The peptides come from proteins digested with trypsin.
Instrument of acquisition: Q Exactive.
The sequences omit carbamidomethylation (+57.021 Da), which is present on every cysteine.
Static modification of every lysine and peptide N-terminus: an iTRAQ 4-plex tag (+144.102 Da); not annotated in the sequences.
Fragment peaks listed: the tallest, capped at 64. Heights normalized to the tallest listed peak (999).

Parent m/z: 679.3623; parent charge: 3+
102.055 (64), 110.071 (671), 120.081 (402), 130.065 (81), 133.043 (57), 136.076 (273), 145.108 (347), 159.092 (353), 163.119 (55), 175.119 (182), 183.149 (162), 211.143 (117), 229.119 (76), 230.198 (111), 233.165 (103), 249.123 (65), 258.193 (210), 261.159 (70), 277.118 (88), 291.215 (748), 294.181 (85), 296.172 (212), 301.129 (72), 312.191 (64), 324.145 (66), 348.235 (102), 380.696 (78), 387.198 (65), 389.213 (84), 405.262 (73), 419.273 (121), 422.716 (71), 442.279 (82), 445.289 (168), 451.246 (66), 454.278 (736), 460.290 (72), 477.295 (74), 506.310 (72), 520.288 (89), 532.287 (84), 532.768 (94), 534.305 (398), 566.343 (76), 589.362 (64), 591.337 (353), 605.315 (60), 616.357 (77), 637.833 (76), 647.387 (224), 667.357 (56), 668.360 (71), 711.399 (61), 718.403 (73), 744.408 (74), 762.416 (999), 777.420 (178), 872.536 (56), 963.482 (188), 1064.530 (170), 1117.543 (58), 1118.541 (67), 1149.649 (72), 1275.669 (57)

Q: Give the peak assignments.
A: 102.055 E immonium, 110.071 H immonium, 120.081 F immonium, 136.076 Y immonium, 145.108 whole tag, 159.092 W immonium, 183.149 internal PL-CO, 211.143 internal PL, 229.119 internal LD, 230.198 a1, 249.123 internal FE-CO, 258.193 b1, 277.118 internal FE, 291.215 y1, 294.181 internal PLT-H2O, 296.172 y3^2+, 301.129 internal HY, 312.191 internal PLT, 324.145 internal WH, 380.696 y4-NH3^2+, 389.213 y4^2+, 405.262 b2, 454.278 y2, 506.310 a3, 532.768 y7^2+, 534.305 b3, 591.337 y3, 637.833 y9^2+, 647.387 b4, 744.408 b5-H2O, 762.416 b5, 777.420 y4, 963.482 y6, 1064.530 y7

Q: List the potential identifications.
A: LFELDPLTGEWHYK
P(correct): 99%
Runners-up: none found

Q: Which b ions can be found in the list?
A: b1, b2, b3, b4 and b5.

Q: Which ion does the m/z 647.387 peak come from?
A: m/z: 647.387 | Ion: b4 | Description: the first 4 residues (LFEL), charge 1+

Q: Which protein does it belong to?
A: Oxysterol-binding protein-related protein 8 (Osbpl8, B9EJ86), residues 731 to 744.

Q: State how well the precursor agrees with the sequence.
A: The calculated m/z equals 679.3626; accordingly, the error equals -0.4 ppm.